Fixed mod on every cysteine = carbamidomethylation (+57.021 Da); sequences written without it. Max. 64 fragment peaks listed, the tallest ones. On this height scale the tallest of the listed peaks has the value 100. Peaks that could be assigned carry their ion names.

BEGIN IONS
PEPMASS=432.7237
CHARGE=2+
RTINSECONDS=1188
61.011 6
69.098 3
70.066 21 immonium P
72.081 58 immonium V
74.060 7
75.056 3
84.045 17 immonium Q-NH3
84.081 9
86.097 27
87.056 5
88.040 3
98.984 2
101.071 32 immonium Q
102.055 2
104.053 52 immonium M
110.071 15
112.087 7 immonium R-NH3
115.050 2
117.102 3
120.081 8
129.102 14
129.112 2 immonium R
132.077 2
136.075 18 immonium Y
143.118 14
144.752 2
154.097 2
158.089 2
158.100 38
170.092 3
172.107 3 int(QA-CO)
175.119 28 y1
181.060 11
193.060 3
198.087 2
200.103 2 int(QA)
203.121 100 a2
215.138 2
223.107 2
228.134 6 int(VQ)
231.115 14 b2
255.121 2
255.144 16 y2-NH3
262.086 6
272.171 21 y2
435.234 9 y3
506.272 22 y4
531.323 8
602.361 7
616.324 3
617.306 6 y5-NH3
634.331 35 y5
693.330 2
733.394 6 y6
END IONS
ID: MVQAYPR
Confidence: 99%
Molecular formula: C38H61N11O10S
Theoretical neutral mass: 863.4324 Da
Share of listed intensity explained: 68%
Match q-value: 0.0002
Protein match: tRNA/tmRNA (uracil-C(5))-methyltransferase (trmA, Q8X723)
Residues: 312-318
Measured neutral mass: 863.433 Da
Order not shown by the fragments: none

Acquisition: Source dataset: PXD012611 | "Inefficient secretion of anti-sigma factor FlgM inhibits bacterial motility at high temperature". Sample origin: Escherichia coli. Sample details: run type: fraction series; material: cells; pool: peptides of all growth temperatures (37°C and 42°C); extract: high pH reversed-phase peptide fraction. Digestion was done with trypsin. For these measurements the instrument was Q Exactive.